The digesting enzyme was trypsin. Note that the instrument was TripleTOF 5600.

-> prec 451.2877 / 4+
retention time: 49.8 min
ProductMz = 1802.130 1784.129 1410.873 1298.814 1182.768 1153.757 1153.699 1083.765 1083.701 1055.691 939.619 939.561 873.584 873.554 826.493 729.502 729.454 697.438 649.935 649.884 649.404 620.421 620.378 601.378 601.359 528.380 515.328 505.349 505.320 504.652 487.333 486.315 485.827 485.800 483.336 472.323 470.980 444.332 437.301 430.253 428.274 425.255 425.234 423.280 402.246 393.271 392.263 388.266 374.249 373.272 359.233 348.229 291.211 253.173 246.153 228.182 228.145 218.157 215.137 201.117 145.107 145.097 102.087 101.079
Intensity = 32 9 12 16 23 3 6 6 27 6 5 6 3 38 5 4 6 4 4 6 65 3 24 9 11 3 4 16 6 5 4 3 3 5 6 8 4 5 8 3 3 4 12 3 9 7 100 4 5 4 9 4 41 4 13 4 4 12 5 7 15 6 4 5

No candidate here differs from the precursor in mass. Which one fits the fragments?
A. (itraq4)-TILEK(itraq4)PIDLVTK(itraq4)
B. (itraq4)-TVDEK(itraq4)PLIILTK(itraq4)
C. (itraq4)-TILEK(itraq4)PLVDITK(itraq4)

(itraq4)-TILEK(itraq4)PLVDITK(itraq4), choice C. Matches (b and y ions) = 8 for A, 8 for B and 13 for C.

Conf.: secure
Fragment ions: int. IT (215.14) | b_1 (246.15) | y_3²⁺ (253.17) | y_1 (291.21) | y_2-H2O (374.25) | y_2 (392.26) | int. EK(itraq4) (402.25) | b_5-H2O²⁺ (428.27) | a_3 (444.33) | b_3 (472.32) | int. K(itraq4)PL (483.34) | y_3-H2O (487.33) | y_3 (505.35) | int. LEK(itraq4) (515.33) | b_4 (601.36) | precursor³⁺ (601.38) | y_4 (620.38) | b_9²⁺ (649.40) | b_10-NH3²⁺ (697.44) | b_5 (873.55) | b_7 (1083.70) | b_8 (1182.77) | b_10 (1410.87) | precursor (1802.13)